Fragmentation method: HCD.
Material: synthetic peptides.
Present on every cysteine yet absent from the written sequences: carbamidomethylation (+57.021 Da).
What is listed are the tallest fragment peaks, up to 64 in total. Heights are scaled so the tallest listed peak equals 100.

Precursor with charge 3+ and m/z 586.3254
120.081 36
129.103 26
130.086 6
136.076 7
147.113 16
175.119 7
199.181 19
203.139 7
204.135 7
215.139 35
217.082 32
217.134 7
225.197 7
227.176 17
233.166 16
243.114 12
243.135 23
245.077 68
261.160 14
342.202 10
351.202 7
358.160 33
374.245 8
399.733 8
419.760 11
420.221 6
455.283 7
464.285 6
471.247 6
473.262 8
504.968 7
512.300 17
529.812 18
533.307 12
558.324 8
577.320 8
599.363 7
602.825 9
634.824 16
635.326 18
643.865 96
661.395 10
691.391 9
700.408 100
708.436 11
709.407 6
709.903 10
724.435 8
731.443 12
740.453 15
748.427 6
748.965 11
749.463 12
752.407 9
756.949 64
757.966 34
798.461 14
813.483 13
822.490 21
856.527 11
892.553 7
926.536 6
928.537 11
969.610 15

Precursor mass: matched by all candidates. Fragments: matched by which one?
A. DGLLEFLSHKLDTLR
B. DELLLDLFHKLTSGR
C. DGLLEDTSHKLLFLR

Option B: DELLLDLFHKLTSGR.

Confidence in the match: 99%
Marked peaks:
- y12²⁺, 700.408
- y11²⁺, 643.865
- b2, 245.077
- y13²⁺, 756.949
- immonium F, 120.081
- internal-LT, 215.139
- b3, 358.160
- a2, 217.082
- internal-EL, 243.135
- internal-LL-CO, 199.181
- y9²⁺, 529.812
- internal-LL, 227.176
- internal-LF-CO, 233.166
- y7, 798.461
- internal-LF, 261.160
- y5, 533.307
- internal-LLD, 342.202
- y6, 661.395
- y7²⁺, 399.733
- y8²⁺, 473.262
- internal-LLLD, 455.283
- y13³⁺, 504.968
- y1, 175.119
- y4, 420.221
- b4, 471.247
- y13-NH3²⁺, 748.427